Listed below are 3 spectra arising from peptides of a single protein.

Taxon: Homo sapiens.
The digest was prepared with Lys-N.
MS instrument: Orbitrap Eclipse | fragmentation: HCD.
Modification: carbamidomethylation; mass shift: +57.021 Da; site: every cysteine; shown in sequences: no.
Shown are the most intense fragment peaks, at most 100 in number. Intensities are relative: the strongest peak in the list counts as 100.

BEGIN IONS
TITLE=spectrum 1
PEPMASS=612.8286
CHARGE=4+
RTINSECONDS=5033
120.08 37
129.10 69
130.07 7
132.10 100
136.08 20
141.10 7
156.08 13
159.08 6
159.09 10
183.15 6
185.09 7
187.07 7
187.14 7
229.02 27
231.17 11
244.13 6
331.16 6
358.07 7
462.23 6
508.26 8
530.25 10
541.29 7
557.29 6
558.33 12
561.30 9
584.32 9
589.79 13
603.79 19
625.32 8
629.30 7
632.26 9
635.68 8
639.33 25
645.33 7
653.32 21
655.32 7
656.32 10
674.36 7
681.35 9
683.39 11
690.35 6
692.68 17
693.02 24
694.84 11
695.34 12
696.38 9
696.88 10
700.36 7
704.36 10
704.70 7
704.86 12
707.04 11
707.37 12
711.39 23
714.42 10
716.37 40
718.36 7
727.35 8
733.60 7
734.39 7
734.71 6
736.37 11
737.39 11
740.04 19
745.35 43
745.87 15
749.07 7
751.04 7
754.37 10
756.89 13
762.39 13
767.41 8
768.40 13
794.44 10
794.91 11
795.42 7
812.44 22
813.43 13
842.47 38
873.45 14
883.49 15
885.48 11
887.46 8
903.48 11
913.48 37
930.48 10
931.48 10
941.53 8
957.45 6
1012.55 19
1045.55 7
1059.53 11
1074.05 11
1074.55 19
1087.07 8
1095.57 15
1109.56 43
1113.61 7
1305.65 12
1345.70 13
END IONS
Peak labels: 132.10 (y1); 1109.56 (b20++); 745.35 (b6); 716.37 (b19+++); 842.47 (y8); 120.08 (immonium F); 693.02 (b18+++ isotope); 653.32 (b11++); 740.04 (b20+++); 1074.55 (b19++ isotope); 603.79 (b10++); 692.68 (b18+++); 745.87 (b13-NH3++); 873.45 (b7); 1305.65 (b11); 695.34 (b12-NH3++); 1074.05 (b19++); 1059.53 (b9); 794.91 (b14-H2O++); 694.84 (b12-H2O++); 231.17 (y2); 530.25 (b9++); 930.48 (b8); 754.37 (b13++); 159.09 (immonium W); 714.42 (y7); 632.26 (b5); 727.35 (b6-H2O); 187.07 (int(GE)); 331.16 (a3); 159.08 (int(GE-CO)); 462.23 (int(KGEF)); 244.13 (b2)
Candidate peptides:
  KDDSWLKGEFVTTVQQRGAAVI (99%)

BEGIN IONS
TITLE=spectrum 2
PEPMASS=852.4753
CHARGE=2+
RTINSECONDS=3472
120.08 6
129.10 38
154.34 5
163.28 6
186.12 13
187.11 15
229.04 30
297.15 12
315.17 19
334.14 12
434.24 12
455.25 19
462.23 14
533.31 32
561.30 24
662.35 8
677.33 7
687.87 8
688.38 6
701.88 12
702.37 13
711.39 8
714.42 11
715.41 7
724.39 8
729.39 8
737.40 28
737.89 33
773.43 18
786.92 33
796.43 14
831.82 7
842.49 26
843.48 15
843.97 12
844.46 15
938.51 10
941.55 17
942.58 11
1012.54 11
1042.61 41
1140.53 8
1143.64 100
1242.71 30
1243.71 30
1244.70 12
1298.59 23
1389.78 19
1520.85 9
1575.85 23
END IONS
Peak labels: 1143.64 (y11); 1042.61 (y10); 786.92 (b15++); 533.31 (a5); 1243.71 (y12 isotope); 1242.71 (y12); 737.40 (b14++); 842.49 (y8); 561.30 (b5); 1575.85 (y15); 315.17 (b3); 1389.78 (y13); 941.55 (y9); 844.46 (b8-H2O); 843.48 (precursor-H2O++); 462.23 (b4); 186.12 (b2); 702.37 (b13++ isotope); 297.15 (b3-H2O); 434.24 (a4); 701.88 (b13++); 843.97 (precursor-NH3++); 334.14 (int(GEF)); 714.42 (y7); 662.35 (b6); 120.08 (immonium F)
Candidate peptides:
  KGEFVTTVQQRGAAVI (99%)

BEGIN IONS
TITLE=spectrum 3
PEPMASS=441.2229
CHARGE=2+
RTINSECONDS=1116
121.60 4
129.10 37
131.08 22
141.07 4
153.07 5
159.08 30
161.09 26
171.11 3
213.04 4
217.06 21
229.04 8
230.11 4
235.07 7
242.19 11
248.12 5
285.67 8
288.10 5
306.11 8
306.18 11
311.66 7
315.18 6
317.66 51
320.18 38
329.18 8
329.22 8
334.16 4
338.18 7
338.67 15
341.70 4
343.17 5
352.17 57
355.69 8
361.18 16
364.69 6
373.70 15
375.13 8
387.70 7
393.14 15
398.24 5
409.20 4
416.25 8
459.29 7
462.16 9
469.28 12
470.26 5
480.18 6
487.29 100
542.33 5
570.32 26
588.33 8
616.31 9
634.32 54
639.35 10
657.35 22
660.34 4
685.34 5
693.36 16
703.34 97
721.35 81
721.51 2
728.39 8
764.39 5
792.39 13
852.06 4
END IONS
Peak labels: 487.29 (b5); 703.34 (b7-H2O); 721.35 (b7); 352.17 (b7-H2O++); 634.32 (b6); 317.66 (b6++); 159.08 (int(SA)); 161.09 (y2); 570.32 (b6-CH4SO); 657.35 (b7-CH4SO); 131.08 (int(SA-CO)); 217.06 (int(M(+15.99)S-H2O)); 693.36 (a7); 361.18 (b7++); 393.14 (int(SSAM(+15.99))); 792.39 (b8); 469.28 (b5-H2O); 242.19 (b2); 616.31 (b6-H2O); 329.22 (b3); 306.11 (int(SAM(+15.99))); 728.39 (b8-CH4SO); 416.25 (b4); 459.29 (a5); 235.07 (int(M(+15.99)S)); 387.70 (b8-H2O++); 398.24 (b4-H2O); 470.26 (b5-NH3); 248.12 (y3); 288.10 (int(SAM(+15.99)-H2O)); 141.07 (int(SA-H2O)); 230.11 (y3-H2O)
Candidate peptides:
  KLSSAM(+15.99)SAA (99%)

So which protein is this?
Malate dehydrogenase, cytoplasmic (MDH1, P40925).

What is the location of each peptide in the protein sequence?
KDDSWLKGEFVTTVQQRGAAVI (214-235), KGEFVTTVQQRGAAVI (220-235), KLSSAMSAA (239-247).

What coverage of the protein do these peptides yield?
covered=31; length=334 residues; coverage=9%